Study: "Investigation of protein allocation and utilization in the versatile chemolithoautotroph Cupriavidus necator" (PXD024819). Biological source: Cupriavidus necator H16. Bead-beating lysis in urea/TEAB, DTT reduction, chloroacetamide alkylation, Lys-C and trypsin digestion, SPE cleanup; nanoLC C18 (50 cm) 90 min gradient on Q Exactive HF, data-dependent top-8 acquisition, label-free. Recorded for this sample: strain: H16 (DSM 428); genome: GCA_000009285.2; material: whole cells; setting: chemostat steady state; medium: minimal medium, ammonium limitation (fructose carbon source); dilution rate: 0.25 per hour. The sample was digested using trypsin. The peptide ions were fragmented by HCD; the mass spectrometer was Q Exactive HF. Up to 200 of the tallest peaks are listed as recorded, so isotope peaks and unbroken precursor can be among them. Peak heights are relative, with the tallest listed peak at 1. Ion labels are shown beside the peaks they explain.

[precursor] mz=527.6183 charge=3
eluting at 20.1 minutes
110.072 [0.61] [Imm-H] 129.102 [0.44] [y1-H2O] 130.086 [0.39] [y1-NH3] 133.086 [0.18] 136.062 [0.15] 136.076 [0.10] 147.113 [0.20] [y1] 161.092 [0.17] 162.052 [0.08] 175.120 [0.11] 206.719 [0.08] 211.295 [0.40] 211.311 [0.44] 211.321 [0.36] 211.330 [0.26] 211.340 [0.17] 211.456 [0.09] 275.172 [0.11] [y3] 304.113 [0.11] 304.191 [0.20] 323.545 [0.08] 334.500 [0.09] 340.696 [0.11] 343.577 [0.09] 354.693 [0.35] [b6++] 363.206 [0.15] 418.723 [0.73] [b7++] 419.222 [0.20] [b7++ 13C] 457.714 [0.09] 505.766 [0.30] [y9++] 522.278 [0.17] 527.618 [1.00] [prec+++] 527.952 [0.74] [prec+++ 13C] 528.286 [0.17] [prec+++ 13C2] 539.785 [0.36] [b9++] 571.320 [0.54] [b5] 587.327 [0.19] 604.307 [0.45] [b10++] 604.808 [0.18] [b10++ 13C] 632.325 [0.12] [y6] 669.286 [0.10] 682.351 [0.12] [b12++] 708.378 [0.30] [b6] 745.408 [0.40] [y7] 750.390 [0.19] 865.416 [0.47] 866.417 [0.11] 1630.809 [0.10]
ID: RLTAEHQIEEVGAK
Estimated confidence: 0.99
Lower-ranked matches: nothing close
Monoisotopic mass: 1579.8318 Da
Precursor error: +0.8 ppm
Matched intensity: 61%
Bonds covered: 9 of 13
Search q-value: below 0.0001
From protein: Ketol-acid reductoisomerase (NADP(+)) (ilvC, Q0KCU2)
Organism: Cupriavidus necator
Order not fixed by the main ion series: R1-E5